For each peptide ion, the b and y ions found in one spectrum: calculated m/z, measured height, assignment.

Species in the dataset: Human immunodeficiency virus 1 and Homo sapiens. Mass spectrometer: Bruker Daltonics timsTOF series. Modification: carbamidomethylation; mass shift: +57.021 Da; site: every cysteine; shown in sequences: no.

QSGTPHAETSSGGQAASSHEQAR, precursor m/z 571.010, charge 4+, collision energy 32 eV
954.409, 100 [b20^2]
599.260, 74 [b13^2]
320.662, 67 [y5^2]
478.731, 67 [y9^2]
443.212, 62 [y8^2]
503.257, 60 [y4]
643.298, 60 [y13^2]
814.380, 58 [y7]
837.377, 56 [y17^2]
571.271, 53 [y11^2]
599.782, 50 [y12^2]
727.348, 49 [y6]
640.316, 48 [y5]
885.417, 45 [y8]
407.694, 35 [y7^2]
956.454, 31 [y9]

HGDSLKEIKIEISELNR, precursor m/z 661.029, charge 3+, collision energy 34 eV
618.321, 100 [y5]
504.777, 78 [b9^2]
731.405, 66 [y6]
860.447, 52 [y7]
561.319, 50 [b10^2]
880.452, 48 [b8]
384.188, 46 [b7^2]
440.730, 33 [b8^2]
767.368, 31 [b7]
1214.710, 30 [y10]
551.317, 27 [y9^2]
607.859, 27 [y10^2]
846.962, 27 [b15^2]
531.289, 27 [y4]
487.269, 26 [y8^2]
289.162, 25 [y2]
625.841, 24 [b11^2]
792.970, 24 [y13^2]
922.510, 24 [y16^2]
510.231, 24 [b5]
310.115, 23 [b3]
638.326, 23 [b6]
1250.674, 22 [b11]
402.246, 21 [y3]
893.999, 21 [y15^2]
790.420, 18 [b14^2]
672.380, 17 [y11^2]
973.531, 17 [y8]
1471.848, 15 [y12]
1101.626, 15 [y9]
682.383, 14 [b12^2]
430.727, 13 [y7^2]
903.983, 13 [b16^2]
836.486, 13 [y14^2]
725.899, 11 [b13^2]
1008.547, 11 [b9]
397.147, 10 [b4]

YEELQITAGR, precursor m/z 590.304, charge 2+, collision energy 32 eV
887.495, 100 [y8]
645.368, 86 [y6]
517.309, 66 [y5]
422.156, 58 [b3]
758.452, 57 [y7]
404.225, 28 [y4]
1016.537, 15 [y9]
535.240, 14 [b4]
293.113, 8 [b2]
303.178, 6 [y3]
232.140, 5 [y2]
663.298, 4 [b5]
776.383, 3 [b6]
877.430, 2 [b7]

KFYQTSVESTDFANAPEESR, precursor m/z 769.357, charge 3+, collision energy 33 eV
617.289, 100 [y5]
802.369, 56 [y7]
688.326, 37 [y6]
309.148, 35 [y5^2]
567.293, 34 [b4]
1171.563, 33 [b10]
845.391, 33 [b15^2]
510.741, 32 [y9^2]
1020.474, 32 [y9]
643.799, 29 [b11^2]
262.151, 29 [y2]
401.688, 29 [y7^2]
535.761, 27 [b9^2]
809.873, 27 [b14^2]
983.483, 27 [b8]
958.439, 25 [b17^2]
437.207, 22 [y8^2]
520.236, 21 [y4]
873.406, 21 [y8]
717.333, 20 [b12^2]
755.372, 19 [b6]
586.285, 17 [b10^2]
726.815, 17 [y13^2]
391.194, 17 [y3]
752.851, 15 [b13^2]
854.441, 14 [b7]
668.340, 13 [b5]
1070.515, 13 [b9]
1135.501, 13 [y10]
1286.590, 13 [b11]
1504.695, 13 [b13]

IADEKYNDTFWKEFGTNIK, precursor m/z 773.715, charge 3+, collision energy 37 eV
679.377, 100 [y6]
1010.494, 87 [y16^2]
720.356, 76 [b6]
685.859, 57 [y11^2]
532.309, 55 [y5]
468.761, 54 [y8^2]
1068.008, 51 [y17^2]
300.155, 49 [b3]
599.275, 47 [b10^2]
949.426, 47 [b8]
561.801, 44 [y9^2]
881.925, 39 [y14^2]
429.198, 38 [b4]
936.515, 37 [y8]
635.335, 37 [y10^2]
945.973, 37 [y15^2]
1050.474, 33 [b9]
374.240, 32 [y3]
1030.473, 32 [b17^2]
894.417, 27 [b14^2]
756.362, 26 [b12^2]
820.883, 26 [b13^2]
525.741, 25 [b9^2]
557.293, 24 [b5]
404.714, 24 [y7^2]
973.452, 23 [b16^2]
1269.663, 23 [y10]
834.399, 22 [b7]
743.372, 19 [y12^2]
475.287, 18 [y4]
800.394, 18 [y13^2]
1122.594, 18 [y9]
692.314, 17 [b11^2]
808.420, 17 [y7]
922.928, 16 [b15^2]
1087.016, 16 [b18^2]
1383.622, 16 [b11]
1103.526, 14 [y18^2]
475.217, 13 [b8^2]
1197.542, 13 [b10]

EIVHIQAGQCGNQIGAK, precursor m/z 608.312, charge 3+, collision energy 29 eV
720.404, 100 [b6]
654.312, 64 [b12^2]
396.224, 56 [b7^2]
630.357, 55 [y6]
791.441, 55 [b7]
275.171, 53 [y3]
516.748, 53 [y10^2]
687.378, 52 [y7]
424.208, 48 [y8^2]
847.409, 45 [y8]
848.462, 44 [b8]
847.444, 42 [y16^2]
976.521, 39 [b9]
488.237, 35 [y9^2]
592.345, 33 [b5]
479.261, 31 [b4]
741.368, 31 [y14^2]
388.255, 28 [y4]

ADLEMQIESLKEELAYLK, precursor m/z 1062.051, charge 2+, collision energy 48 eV
429.198, 100 [b4]
300.155, 80 [b3]
423.260, 64 [y3]
560.238, 58 [b5]
688.297, 49 [b6]
607.381, 46 [y5]
801.381, 40 [b7]
993.562, 39 [y8]
930.424, 27 [b8]

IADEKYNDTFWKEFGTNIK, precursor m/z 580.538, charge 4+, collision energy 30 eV
532.309, 100 [y5]
881.925, 98 [y14^2]
468.761, 81 [y8^2]
685.859, 71 [y11^2]
1010.494, 66 [y16^2]
561.801, 64 [y9^2]
800.394, 58 [y13^2]
808.420, 56 [y7]
936.515, 56 [y8]
557.293, 45 [b5]
945.973, 44 [y15^2]
374.240, 40 [y3]
720.356, 40 [b6]
1197.542, 38 [b10]
756.362, 34 [b12^2]
679.377, 31 [y6]
743.372, 31 [y12^2]
1122.594, 30 [y9]
834.399, 28 [b7]

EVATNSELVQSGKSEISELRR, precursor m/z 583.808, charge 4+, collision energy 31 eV
695.376, 100 [y12^2]
744.910, 87 [y13^2]
865.973, 85 [y15^2]
801.452, 82 [y14^2]
631.347, 78 [y11^2]
587.831, 70 [y10^2]
989.537, 68 [y8]
909.489, 66 [y16^2]
880.439, 57 [b17^2]
966.511, 54 [y17^2]
495.272, 39 [y8^2]
773.463, 37 [y6]
844.405, 37 [b8]

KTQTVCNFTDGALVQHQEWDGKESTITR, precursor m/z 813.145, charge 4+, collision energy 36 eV
446.248, 100 [y8^2]
1346.625, 71 [y23^2]
1085.530, 69 [y19^2]
596.801, 63 [y10^2]
558.325, 58 [b5]
857.911, 56 [y14^2]
907.445, 56 [y15^2]
706.373, 53 [y6]
1136.054, 45 [y20^2]
793.882, 44 [y13^2]
834.468, 44 [y7]
718.846, 43 [b13^2]
490.237, 42 [b8^2]
1028.016, 41 [y18^2]
832.409, 40 [b15^2]
626.785, 39 [b11^2]
540.761, 38 [b9^2]
725.352, 38 [y12^2]
490.298, 35 [y4]
891.489, 35 [y8]
1266.609, 35 [y22^2]
979.467, 31 [b8]
1272.600, 31 [b22^2]
276.167, 30 [y2]
1180.042, 30 [b20^2]
1122.529, 29 [b19^2]
832.398, 28 [b7]
577.330, 27 [y5]
963.987, 27 [y16^2]
598.274, 26 [b10^2]
503.762, 25 [y9^2]
416.703, 25 [b7^2]
1436.684, 24 [b13]
1029.489, 23 [b18^2]
999.506, 22 [y17^2]
1192.596, 22 [y10]
1323.600, 22 [b12]
459.256, 20 [b4]
1208.553, 20 [b21^2]
1195.541, 19 [b10]
718.355, 18 [b6]
1209.588, 17 [y21^2]
1006.516, 15 [y9]

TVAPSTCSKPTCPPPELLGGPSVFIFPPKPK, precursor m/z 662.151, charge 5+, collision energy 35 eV
566.366, 100 [y5]
742.437, 23 [y14^2]
685.895, 20 [y13^2]
469.313, 17 [y4]
283.687, 16 [y5^2]
713.434, 16 [y6]
357.221, 15 [y6^2]
244.166, 14 [y2]
826.519, 12 [y7]
372.261, 11 [y3]
804.356, 11 [b8]
1167.577, 11 [b23^2]
369.213, 9 [b4]
487.297, 9 [y8^2]
557.293, 8 [b6]
565.779, 8 [b11^2]
863.501, 7 [y16^2]
997.490, 7 [b19^2]
973.587, 6 [y8]

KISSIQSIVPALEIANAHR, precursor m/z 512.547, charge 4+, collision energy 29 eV
744.425, 100 [b7]
810.422, 87 [y7]
383.215, 85 [y3]
681.379, 77 [y6]
923.506, 71 [y8]
857.509, 67 [b8]
546.301, 65 [y10^2]
994.543, 65 [y9]
568.295, 62 [y5]
595.836, 56 [y11^2]
529.334, 54 [b5]